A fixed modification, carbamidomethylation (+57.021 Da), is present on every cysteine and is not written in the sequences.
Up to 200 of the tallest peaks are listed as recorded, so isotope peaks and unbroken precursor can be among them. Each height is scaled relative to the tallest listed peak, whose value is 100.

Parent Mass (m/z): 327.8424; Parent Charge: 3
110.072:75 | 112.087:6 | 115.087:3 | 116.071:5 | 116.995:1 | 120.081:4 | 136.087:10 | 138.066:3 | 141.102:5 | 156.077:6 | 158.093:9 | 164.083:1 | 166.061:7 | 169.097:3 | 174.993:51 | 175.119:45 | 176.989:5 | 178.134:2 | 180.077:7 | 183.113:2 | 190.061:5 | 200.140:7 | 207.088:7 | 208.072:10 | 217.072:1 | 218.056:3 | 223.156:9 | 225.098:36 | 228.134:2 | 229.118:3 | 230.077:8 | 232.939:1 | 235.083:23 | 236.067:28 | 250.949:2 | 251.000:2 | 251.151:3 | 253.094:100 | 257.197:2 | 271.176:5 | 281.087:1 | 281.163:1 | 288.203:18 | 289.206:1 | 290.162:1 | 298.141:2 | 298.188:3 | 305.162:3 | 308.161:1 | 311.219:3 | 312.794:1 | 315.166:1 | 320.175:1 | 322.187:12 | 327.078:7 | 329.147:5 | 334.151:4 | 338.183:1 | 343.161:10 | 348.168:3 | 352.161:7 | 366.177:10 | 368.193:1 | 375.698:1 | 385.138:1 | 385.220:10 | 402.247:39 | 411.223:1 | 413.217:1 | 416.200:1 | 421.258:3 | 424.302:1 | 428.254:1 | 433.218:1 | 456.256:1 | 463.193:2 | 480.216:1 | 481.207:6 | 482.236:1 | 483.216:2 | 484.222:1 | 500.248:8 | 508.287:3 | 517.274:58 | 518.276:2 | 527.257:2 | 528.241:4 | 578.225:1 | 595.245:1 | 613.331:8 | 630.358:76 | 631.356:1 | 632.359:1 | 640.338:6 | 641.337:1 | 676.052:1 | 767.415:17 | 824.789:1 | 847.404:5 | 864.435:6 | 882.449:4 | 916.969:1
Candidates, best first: {"VDHIDNIR": "firm"}
PTMs: none
Chemical formula: C41H68N14O14
Precursor error: +1.5 ppm
Matched intensity: 67%
Backbone bonds with an ion: 7 of 7
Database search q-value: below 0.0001
Ion assignments: int(DH) 253.09, y_5 630.36, Imm-H 110.07, y_4 517.27, y_1 175.12, y_3 402.25, int(DH-CO) 225.10, y_2 288.20, y_6 767.42, int(IDN) 343.16, y_3-NH3 385.22, int(DHI) 366.18, y_1-NH3 158.09, int(HI-CO) 223.16, int(DN) 230.08, y_4-NH3 500.25, y_5-NH3 613.33, int(NI-CO) 200.14, b_3 352.16, Imm-R-NH3 112.09, y_7-H2O 864.44, int(DHID) 481.21, y_2-NH3 271.18, y_7 882.45, b_3-H2O 334.15, int(HI) 251.15, int(ID) 229.12, y_4 iso1 518.28, int(NI) 228.13, y_6-NH3^2+ 375.70, y_5 iso1 631.36, y_5 iso2 632.36, y_2 iso1 289.21

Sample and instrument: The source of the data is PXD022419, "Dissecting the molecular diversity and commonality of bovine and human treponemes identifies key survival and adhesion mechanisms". The sample: material: cell pellet. Protein digestion was performed with trypsin. Acquired on Q Exactive.